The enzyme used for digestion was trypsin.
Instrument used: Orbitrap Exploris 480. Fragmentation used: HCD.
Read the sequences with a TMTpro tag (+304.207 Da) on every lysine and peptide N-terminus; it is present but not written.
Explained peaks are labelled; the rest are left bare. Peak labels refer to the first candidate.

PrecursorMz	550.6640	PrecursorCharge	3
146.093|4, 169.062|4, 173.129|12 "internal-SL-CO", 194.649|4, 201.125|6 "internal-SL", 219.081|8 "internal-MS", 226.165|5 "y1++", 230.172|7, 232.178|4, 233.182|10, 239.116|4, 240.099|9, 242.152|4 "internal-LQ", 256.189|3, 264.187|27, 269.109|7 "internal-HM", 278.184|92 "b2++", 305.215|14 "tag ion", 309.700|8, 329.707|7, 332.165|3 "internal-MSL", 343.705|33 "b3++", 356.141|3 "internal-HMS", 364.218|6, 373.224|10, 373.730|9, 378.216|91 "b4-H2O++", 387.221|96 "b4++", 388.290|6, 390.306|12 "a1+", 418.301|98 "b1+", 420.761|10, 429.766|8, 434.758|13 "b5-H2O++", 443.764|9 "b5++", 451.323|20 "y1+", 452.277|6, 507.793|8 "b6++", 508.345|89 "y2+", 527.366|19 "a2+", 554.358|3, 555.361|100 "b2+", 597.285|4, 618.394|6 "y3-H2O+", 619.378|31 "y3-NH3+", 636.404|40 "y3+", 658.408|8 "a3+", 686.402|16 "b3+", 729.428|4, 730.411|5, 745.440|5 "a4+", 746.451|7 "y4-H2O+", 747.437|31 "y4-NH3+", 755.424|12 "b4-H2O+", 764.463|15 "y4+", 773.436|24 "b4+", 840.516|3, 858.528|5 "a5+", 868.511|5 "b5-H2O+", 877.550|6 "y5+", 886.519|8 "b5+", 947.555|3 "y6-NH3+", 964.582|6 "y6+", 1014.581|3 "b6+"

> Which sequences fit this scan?
LHMSLQQGK
Certainty: near certain
Close rivals: nothing close

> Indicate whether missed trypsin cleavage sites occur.
No.

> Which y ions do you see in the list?
y1, y2, y3, y4, y5 and y6.